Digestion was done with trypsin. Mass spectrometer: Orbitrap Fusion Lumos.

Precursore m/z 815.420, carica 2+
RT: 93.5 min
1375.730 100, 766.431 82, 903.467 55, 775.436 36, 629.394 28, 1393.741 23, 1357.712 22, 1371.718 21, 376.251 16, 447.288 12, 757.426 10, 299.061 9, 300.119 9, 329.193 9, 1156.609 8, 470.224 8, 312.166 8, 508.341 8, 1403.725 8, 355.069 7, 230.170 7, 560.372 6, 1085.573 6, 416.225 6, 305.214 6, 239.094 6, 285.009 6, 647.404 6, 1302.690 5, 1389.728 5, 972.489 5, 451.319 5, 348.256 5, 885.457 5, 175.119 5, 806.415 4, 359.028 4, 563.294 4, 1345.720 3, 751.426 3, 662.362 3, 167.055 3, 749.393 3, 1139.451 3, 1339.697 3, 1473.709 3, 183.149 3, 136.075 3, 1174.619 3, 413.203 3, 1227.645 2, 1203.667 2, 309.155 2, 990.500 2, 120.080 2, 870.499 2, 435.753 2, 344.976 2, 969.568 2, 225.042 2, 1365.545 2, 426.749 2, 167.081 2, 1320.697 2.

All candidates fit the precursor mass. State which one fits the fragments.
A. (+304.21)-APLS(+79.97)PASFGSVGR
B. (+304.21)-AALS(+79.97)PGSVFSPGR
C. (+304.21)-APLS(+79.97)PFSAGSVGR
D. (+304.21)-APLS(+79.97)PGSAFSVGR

Final answer: B, (+304.21)-AALS(+79.97)PGSVFSPGR. Matches among the b and y ions: 2 for A, 11 for B, 2 for C and 2 for D.

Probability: 99%
Annotation:
120.08	imm(F)
175.12	y1
305.21	whole tag
312.17	y3-NH3
329.19	y3
348.26	a1
376.25	b1
416.23	y4
447.29	b2
560.37	b3
563.29	y5
629.39	b4-H3PO4
662.36	y6
749.39	y7
766.43	prec-H3PO4 2+
806.42	y8
870.50	b7-H3PO4
885.46	y9-H2O
903.47	y9
969.57	b8-H3PO4
972.49	y10-H3PO4
1085.57	y11-H3PO4
1156.61	y12-H3PO4
1203.67	b10-H3PO4